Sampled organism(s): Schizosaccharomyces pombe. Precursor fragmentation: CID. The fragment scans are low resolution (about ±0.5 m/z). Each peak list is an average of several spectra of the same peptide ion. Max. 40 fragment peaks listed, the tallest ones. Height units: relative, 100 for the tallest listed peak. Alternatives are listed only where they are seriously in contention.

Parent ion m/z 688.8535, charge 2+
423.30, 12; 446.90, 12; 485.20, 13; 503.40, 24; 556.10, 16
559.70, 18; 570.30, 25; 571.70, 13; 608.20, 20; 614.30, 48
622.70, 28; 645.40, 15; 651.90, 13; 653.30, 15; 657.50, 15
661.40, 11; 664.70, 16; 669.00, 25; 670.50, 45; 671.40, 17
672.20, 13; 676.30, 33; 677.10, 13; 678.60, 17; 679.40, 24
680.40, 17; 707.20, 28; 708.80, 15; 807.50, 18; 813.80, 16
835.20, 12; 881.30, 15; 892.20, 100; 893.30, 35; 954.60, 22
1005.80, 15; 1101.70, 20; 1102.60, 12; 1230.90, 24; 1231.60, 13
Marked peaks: {"y3": 423.30, "y4": 570.30, "y5": 707.20, "y7": 892.20, "y7(2+)": 446.90, "y8": 1005.80, "y8(2+)": 503.40, "b4": 485.20, "b6": 670.50, "b7": 807.50, "b8": 954.60, "b9": 1101.70, "b6 iso1": 671.40, "y7 iso1": 893.30, "b9 iso1": 1102.60}
Top hit: Q[Gln->pyro-Glu]FLLGQHFFEK
How sure: very high, 99%
Formula: C68H93N15O16
Theoretical neutral mass: 1375.6925 Da
Matched intensity: 46%
Backbone bonds with an ion: 6 of 10
Protein: Alpha-mannosidase (ams1, Q9UT61)
Location: 379-389
Taxon: Schizosaccharomyces pombe
Order not shown by the fragments: Q1-L3, G5-Q6, E10-K11